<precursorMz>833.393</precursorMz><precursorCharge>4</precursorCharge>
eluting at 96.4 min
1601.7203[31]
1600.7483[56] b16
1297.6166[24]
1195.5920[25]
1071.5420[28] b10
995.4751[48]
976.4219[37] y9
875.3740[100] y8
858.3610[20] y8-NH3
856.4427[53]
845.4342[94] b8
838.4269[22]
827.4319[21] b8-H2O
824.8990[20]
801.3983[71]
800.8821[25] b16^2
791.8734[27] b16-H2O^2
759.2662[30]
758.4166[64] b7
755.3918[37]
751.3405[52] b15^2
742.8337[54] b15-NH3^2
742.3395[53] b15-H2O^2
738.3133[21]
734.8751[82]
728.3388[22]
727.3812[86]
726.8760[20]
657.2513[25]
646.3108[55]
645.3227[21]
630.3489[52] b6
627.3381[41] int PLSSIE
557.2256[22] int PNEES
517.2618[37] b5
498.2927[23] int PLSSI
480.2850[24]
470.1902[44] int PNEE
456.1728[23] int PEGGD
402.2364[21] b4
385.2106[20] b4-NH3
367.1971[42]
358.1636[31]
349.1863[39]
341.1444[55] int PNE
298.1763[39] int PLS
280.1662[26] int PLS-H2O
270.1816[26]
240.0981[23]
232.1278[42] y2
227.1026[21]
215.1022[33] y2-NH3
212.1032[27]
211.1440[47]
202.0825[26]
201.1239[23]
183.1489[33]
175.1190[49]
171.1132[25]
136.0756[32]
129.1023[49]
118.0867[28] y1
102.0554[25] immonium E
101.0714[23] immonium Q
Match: KSSVDIQSPEGGDNSVPLSSIEQTPNEESSNV (prob. 0.90)
Formula: C136H220N38O59
Calculated mass: 3329.5383 Da
Protein match: Glycophorin-A (Gypa, P14220)
Organism: Mus musculus
Neutral mass: 3329.543 Da
Stretches of unproven order: K1-V4, P9-E10, G11-S15, P17-Q23, P25-S30

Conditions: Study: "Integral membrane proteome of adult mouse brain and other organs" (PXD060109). The sample derives from Mus musculus. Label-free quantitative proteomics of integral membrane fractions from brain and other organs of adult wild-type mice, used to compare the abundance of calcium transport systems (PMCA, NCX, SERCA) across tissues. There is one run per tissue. Peptides were generated by digestion with trypsin.